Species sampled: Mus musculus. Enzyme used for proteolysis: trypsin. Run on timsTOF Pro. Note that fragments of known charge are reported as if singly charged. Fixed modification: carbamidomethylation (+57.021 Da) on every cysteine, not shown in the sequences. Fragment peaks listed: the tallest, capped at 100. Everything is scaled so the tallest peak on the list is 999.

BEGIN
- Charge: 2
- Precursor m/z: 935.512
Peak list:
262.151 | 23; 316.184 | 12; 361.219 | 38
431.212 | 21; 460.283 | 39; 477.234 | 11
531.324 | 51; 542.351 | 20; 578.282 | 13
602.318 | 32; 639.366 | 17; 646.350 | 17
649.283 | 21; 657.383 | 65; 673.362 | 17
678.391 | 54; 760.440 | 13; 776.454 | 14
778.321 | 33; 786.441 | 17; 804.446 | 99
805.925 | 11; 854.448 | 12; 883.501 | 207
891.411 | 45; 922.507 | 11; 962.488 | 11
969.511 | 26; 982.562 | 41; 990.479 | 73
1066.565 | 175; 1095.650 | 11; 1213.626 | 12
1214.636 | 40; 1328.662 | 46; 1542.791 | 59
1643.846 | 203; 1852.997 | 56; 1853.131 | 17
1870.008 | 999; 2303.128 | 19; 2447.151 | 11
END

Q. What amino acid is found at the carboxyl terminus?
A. Residue: arginine (R).

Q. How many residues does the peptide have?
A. A total of 15 residues.

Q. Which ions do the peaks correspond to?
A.
y2	262.151
y3	361.219
y4	460.283
y5	531.324
y6	678.391
y8	969.511
y9	1066.565
y10	1213.626
y11	1328.662
y12	1542.791
y13	1643.846
b4	542.351
b5	657.383
b6	804.446
b5-18	639.366
b6-18	786.441
b7-18	883.501
a6	776.454
precursor	1870.008
TK(hib) internal	316.184
TK(hib)D internal	431.212
K(hib)DF internal	477.234
TK(hib)DF internal	578.282

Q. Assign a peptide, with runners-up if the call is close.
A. {"IITK(hib)DFPQYFAVVSR": "highly likely"}

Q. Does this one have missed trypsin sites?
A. There are none.

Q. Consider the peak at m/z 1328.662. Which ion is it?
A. m/z 1328.662 is y11: the last 11 residues (DFPQYFAVVSR), charge 1+.

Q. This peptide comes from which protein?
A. Ankyrin-3 (Ank3, G5E8K5), residues 1126 to 1140.